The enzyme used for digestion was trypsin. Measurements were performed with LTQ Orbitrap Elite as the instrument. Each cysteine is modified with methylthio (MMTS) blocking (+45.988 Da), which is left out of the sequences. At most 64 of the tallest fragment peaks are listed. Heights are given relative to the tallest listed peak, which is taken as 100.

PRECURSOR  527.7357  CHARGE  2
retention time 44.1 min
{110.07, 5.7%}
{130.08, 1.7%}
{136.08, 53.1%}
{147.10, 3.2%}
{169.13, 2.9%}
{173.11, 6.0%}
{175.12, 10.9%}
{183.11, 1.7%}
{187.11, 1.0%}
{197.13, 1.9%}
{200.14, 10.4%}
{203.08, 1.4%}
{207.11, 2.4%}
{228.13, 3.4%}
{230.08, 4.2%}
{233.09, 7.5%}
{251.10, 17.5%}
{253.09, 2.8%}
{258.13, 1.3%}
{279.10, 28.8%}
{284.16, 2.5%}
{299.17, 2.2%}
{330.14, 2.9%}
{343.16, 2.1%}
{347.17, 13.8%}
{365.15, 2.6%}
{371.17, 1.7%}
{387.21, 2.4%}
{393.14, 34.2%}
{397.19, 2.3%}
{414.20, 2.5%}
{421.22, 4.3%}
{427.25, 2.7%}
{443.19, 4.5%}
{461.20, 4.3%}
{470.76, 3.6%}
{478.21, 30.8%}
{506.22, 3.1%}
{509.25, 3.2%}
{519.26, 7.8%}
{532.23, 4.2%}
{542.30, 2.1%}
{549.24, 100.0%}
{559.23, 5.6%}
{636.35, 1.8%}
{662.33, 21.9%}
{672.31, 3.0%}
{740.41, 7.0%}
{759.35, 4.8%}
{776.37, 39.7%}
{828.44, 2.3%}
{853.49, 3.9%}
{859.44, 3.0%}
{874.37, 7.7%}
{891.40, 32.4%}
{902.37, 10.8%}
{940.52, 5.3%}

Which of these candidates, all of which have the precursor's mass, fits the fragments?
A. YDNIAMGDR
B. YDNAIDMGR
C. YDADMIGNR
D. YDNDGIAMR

Option A: YDNIAMGDR. Counting the matched b and y ions gives 10 for A, 7 for B, 4 for C and 6 for D.

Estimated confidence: confident
Labelled peaks:
175.12,y1
347.17,y3
478.21,y4
549.24,y5
662.33,y6
776.37,y7
891.40,y8
279.10,b2
393.14,b3
506.22,b4
330.14,y3-NH3
759.35,y7-NH3
874.37,y8-NH3
251.10,a2
365.15,a3
200.14,int NI-CO
228.13,int NI
343.16,int DNI
136.08,Imm-Y